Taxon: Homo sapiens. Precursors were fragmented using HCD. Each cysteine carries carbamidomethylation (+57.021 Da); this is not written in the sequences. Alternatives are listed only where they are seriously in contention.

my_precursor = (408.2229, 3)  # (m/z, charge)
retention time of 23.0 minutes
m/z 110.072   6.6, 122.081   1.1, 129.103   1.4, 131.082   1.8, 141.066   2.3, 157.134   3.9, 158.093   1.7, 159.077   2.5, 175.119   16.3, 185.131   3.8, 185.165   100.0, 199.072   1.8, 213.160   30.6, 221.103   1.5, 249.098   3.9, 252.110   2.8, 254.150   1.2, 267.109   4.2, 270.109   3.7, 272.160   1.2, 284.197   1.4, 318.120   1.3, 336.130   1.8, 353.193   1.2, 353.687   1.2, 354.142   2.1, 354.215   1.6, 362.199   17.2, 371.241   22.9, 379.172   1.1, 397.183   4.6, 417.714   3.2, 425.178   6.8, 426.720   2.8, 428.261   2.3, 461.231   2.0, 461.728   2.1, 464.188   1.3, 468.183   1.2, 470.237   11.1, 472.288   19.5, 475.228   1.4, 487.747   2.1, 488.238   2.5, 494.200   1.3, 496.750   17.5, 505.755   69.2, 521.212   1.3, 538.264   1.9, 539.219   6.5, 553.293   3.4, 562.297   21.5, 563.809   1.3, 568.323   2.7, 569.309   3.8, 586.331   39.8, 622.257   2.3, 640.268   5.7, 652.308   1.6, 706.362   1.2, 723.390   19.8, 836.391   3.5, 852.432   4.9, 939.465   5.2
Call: VLASEHNTPVR
ID confidence: 0.99
Other contenders: nothing close
PTMs: none | Molecular formula: C52H87N17O17 | Monoisotopic mass: 1221.6466 Da | Share of listed intensity explained: 87% | Source protein: Tyrosine-protein phosphatase non-receptor type 12 (PTPN12, Q05209) | Location: 686-696 | Species: Homo sapiens | Order taken from the database: S4-E5, P9-V10
Matched peaks: 185.165 a_2, 505.755 y_9++, 586.331 y_5, 213.160 b_2, 371.241 y_3, 562.297 y_10++, 723.390 y_6, 472.288 y_4, 496.750 y_9-H2O++, 362.199 y_6++, 175.119 y_1, 470.237 y_8++, 425.178 int ASEH, 110.072 H immonium, 939.465 y_8, 267.109 int EH, 249.098 int EH-H2O, 569.309 y_5-NH3, 553.293 y_10-H2O++, 417.714 b_8-H2O++, 252.110 int HN, 568.323 y_5-H2O, 159.077 int AS, 141.066 int AS-H2O, 354.142 int SEH, 461.728 y_8-NH3++, 461.231 y_8-H2O++, 336.130 int SEH-H2O, 131.082 int AS-CO, 158.093 y_1-NH3, 354.215 y_3-NH3, 284.197 b_3, 254.150 int LAS-H2O, 272.160 int LAS, 353.193 y_6-H2O++, 353.687 y_6-NH3++, 468.183 int SEHN, 706.362 y_6-NH3